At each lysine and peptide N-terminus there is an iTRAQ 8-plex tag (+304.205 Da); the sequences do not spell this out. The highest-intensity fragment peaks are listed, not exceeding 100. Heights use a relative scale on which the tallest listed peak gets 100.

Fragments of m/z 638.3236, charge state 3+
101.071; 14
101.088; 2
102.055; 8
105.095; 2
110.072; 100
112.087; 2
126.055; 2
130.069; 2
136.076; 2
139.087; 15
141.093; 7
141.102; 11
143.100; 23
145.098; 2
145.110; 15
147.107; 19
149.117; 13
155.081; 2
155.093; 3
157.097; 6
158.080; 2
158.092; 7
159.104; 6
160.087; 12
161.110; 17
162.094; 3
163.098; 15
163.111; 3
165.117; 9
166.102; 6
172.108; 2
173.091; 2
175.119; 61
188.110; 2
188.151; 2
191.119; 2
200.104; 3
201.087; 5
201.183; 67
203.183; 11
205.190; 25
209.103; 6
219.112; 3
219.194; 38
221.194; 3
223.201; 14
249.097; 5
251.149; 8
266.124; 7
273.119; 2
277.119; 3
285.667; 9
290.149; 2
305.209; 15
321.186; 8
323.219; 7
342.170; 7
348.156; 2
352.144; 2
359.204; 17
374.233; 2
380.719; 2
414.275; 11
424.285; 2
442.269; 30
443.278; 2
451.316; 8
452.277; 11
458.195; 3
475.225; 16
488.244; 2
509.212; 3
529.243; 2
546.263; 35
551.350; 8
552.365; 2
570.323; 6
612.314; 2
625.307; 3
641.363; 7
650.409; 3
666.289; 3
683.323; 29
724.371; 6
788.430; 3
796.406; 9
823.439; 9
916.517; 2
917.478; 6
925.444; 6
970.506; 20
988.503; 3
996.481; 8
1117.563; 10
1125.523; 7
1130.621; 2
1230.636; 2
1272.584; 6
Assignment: HQAFEAELHANADR (prob. 99%)
Formula: C75[13C]7H125N26[15N]O26 | Calculated mass: 1911.9494 Da | Intensity explained: 51% | Protein match: Spectrin alpha chain, non-erythrocytic 1 (A0A3Q1EVZ1) | Protein positions: 1474-1487 | Organism: Acanthochromis polyacanthus | Observed mass: 1911.949 Da | Order not fixed by the main ion series: N11-A12
Explained peaks:
m/z 101.07: immonium Q
m/z 102.06: immonium E
m/z 110.07: immonium H
m/z 112.09: immonium R-17
m/z 158.09: y1-17
m/z 172.11: int. QA-28
m/z 173.09: int. EA-28
m/z 175.12: y1
m/z 191.12: int. AF-28
m/z 200.10: int. QA
m/z 201.09: int. EA
m/z 209.10: int. HA
m/z 219.11: int. AF
m/z 251.15: int. LH
m/z 273.12: y2-17
m/z 277.12: int. FE
m/z 285.67: b2^2
m/z 290.15: y2
m/z 305.21: cleaved tag
m/z 321.19: b3^2
m/z 342.17: y6^2
m/z 348.16: int. AFE
m/z 414.28: a1
m/z 442.27: b1
m/z 458.20: y4-17
m/z 475.23: y4
m/z 529.24: y5-17
m/z 546.26: y5
m/z 570.32: b2
m/z 641.36: b3
m/z 666.29: y6-17
m/z 683.32: y6
m/z 788.43: b4
m/z 796.41: y7
m/z 917.48: b5
m/z 925.44: y8
m/z 970.51: b6-18
m/z 988.50: b6
m/z 996.48: y9
m/z 1117.56: b7
m/z 1125.52: y10
m/z 1230.64: b8
m/z 1272.58: y11

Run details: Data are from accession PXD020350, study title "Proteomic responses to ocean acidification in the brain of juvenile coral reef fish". Sample source (organism): Acanthochromis polyacanthus. The sample: material: whole brain; time: juvenile, 5 weeks old; extract: protein, tryptic peptides, SCX fractionated; mixed channels: control and elevated CO2 (short-term, long-term, inter-generational) for sensitive and tolerant parental phenotypes. Enzyme: trypsin. Spectrometer: Q Exactive HF.